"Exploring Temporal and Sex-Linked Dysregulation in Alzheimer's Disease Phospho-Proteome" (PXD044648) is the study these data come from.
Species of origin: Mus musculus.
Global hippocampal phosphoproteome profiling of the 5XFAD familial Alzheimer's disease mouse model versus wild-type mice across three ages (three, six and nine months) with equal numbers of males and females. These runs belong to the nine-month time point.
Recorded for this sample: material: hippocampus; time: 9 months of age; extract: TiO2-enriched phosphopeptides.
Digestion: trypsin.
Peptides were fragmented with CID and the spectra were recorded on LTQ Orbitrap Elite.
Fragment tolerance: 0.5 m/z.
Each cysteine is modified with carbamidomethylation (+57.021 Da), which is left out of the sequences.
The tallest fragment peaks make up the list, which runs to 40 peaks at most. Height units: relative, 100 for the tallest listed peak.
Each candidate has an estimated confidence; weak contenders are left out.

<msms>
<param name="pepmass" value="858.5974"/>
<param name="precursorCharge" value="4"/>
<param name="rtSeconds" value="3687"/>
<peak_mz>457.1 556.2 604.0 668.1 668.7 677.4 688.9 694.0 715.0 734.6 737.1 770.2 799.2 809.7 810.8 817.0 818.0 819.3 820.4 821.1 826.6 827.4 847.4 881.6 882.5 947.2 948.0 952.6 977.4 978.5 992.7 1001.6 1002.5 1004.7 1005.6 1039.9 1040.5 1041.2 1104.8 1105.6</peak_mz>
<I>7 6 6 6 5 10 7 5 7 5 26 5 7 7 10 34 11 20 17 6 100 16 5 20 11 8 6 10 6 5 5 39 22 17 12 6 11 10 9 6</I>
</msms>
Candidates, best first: {"VPTEEEDGSS(ph)LEADMECPNQRPTESSDVDK": "possible", "VPTEEEDGS(ph)SLEADMECPNQRPTESSDVDK": "possible", "VPT(ph)EEEDGSSLEADMECPNQRPTESSDVDK": "unlikely"}
The site of the modification is ambiguous.
Source protein: Heat shock protein 105 kDa (Hsph1, Q61699)
Position in protein: 501-530
Protein's organism: Mus musculus
Neutral mass: 3430.360 Da
Assignments, taking the likeliest candidate: 556.2 [b5+] | 677.4 [b12++] | 737.1 [y13++ or y19+++] | 817.0 [y14++] | 826.6 [y22-H3PO4+++ or b15-H2O++] | 881.6 [y15++] | 947.2 [y16++] | 977.4 [y9+] | 1004.7 [y17++] | 1104.8 [y19++]